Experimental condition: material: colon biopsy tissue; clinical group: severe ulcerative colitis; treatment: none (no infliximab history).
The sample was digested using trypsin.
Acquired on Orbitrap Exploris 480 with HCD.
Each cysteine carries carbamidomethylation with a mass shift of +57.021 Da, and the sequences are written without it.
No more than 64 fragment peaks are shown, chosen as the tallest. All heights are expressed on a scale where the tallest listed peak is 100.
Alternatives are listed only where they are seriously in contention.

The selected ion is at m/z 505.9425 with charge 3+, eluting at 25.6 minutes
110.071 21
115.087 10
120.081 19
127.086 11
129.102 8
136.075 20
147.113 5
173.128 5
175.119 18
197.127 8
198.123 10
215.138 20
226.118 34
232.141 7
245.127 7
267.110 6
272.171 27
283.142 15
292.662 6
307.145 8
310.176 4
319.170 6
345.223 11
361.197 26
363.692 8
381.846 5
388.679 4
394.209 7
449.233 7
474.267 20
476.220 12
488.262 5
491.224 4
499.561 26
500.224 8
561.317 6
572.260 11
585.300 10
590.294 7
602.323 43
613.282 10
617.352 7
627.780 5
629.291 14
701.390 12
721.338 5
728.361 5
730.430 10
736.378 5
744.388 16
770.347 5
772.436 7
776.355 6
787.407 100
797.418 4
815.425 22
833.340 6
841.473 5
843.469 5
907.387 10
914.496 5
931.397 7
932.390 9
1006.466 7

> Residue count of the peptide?
14 amino acid residues.

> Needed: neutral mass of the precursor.
Neutral mass: 1514.806 Da; formula: (m/z − 1.00728) × 3.

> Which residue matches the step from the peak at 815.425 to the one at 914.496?
The separation is 99.071, consistent with valine (V) at residue mass 99.068.

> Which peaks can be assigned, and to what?
175.119 = y1 +R; 232.141 = y2 +G; 345.223 = y3 +L; 474.267 = y4 +E; 602.323 = y5 +Q; 701.390 = y6 +V; 772.436 = y7 +A; 843.469 = y8 +A; 744.388 = b7; 815.425 = b8 +A; 914.496 = b9 +V; 585.300 = y5-17; 292.662 = y5-18^2+; 363.692 = b7-18^2+; 797.418 = b8-18; 449.233 = b9-17^2+

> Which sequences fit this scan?
KLDNTTAAVQELGR [0.99]

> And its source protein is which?
Early endosome antigen 1 (EEA1, Q15075), residues 1319 to 1332.